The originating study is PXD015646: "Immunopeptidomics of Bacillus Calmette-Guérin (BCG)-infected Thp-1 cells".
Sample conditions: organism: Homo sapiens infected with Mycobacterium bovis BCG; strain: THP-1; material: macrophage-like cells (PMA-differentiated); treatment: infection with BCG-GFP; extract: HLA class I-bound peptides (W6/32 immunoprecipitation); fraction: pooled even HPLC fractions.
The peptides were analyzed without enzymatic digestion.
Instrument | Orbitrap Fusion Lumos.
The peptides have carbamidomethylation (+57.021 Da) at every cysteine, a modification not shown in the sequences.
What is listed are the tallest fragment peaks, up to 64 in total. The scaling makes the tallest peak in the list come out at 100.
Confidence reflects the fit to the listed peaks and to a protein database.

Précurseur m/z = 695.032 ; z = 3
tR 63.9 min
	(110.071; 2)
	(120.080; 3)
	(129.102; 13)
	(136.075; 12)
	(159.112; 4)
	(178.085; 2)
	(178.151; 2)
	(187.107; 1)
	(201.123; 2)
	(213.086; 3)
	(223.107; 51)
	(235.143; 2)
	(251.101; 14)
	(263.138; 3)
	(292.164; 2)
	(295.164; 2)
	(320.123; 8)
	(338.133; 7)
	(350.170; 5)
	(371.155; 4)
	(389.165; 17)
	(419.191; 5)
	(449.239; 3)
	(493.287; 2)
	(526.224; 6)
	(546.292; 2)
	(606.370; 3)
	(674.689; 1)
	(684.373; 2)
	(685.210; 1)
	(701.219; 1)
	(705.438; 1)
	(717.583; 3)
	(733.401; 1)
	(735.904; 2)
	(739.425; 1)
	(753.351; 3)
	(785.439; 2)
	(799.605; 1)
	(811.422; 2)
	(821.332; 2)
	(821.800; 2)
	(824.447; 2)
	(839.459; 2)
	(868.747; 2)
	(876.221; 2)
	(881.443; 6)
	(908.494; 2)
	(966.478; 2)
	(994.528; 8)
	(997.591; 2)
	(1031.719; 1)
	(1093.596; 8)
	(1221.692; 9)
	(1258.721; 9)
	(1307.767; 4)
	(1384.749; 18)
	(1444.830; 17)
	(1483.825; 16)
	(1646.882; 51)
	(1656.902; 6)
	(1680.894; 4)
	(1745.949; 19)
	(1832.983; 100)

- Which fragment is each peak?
  y4 389.165
y5 526.224
y7 753.351
y8 881.443
y9 994.528
y10 1093.596
y11 1221.692
y12 1384.749
y13 1483.825
y14 1646.882
y15 1745.949
y16 1832.983
b2 251.101
b3 338.133
y4-H2O 371.155
y12-NH3++ 684.373
b3-H2O 320.123
b4-H2O 419.191
a2 223.107
int. SV-CO 159.112
int. SV 187.107
int. PD 213.086
int. VY-CO 235.143
int. VY 263.138
int. YK 292.164
int. YSV 350.170
int. SVYV 449.239
int. KQVH 493.287
H immonium 110.071
Y immonium 136.075

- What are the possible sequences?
  * SYSVYVYKVLKQVHPDTG - 99%

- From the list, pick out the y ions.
  y4, y5, y7, y8, y9, y10, y11, y12, y13, y14, y15 and y16.

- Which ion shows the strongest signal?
  The peak at m/z 1832.983 is assigned to y16, which represents the last 16 residues (SVYVYKVLKQVHPDTG), charge 1+.

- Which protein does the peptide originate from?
  Histone H2B type 1-D (H2BC5, P58876, Homo sapiens), residues 37 to 54 (shared; other genes: 8).